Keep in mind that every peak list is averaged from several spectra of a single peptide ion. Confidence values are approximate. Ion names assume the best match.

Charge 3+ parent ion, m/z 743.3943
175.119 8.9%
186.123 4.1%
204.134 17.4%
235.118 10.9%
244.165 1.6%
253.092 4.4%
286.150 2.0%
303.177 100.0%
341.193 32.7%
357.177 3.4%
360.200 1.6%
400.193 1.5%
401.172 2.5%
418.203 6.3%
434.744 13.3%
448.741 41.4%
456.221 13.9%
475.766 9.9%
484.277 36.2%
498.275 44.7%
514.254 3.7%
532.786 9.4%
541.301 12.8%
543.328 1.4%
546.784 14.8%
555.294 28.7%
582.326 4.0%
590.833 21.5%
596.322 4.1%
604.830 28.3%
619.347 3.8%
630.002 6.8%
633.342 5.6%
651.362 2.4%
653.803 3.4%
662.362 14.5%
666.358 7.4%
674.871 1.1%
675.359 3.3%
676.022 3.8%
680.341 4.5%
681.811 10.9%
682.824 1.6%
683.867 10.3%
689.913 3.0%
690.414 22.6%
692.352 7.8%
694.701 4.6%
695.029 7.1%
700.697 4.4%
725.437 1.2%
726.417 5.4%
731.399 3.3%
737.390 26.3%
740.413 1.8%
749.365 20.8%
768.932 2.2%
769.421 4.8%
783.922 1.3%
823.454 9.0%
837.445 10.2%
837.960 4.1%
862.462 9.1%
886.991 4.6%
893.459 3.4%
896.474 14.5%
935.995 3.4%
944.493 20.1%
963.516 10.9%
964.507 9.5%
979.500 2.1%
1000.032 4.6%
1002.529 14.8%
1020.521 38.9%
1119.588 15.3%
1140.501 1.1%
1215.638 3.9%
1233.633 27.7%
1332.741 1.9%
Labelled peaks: 204.134 is y2, 341.193 is y3, 456.221 is y4, 555.294 is y5, 692.352 is y6, 749.365 is y7, 862.462 is y8, 963.516 is y9, 1020.521 is y10, 1119.588 is y11, 1233.633 is y12, 783.922 is y15^2+, 651.362 is y18^3+, 662.362 is b5, 896.474 is b7, 448.741 is b7^2+, 498.275 is b8^2+, 604.830 is b10^2+, 633.342 is b11^2+, 683.867 is b12^2+, 740.413 is b13^2+, 768.932 is b14^2+, 837.445 is b15^2+, 886.991 is b16^2+, 944.493 is b17^2+, 186.123 is y2-H2O, 1002.529 is y10-H2O, 1215.638 is y12-H2O, 546.784 is b9-NH3^2+, 596.322 is b10-NH3^2+, 674.871 is b12-H2O^2+, 675.359 is b12-NH3^2+, 731.399 is b13-H2O^2+, 935.995 is b17-NH3^2+, 737.390 is precursor-H2O^3+, 235.118 is int. PH, 253.092 is int. DH, 286.150 is int. ER, 837.960 is b15^2+ 13C, 964.507 is y9 13C
Sequence: FERTKPHVNVGTIGHVDHGK
Match confidence: 99%
Other candidates: n/a
Theoretical neutral mass: 2227.1610 Da; Share of listed intensity explained: 60%

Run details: Species of origin: Escherichia coli. Ions fragmented via HCD.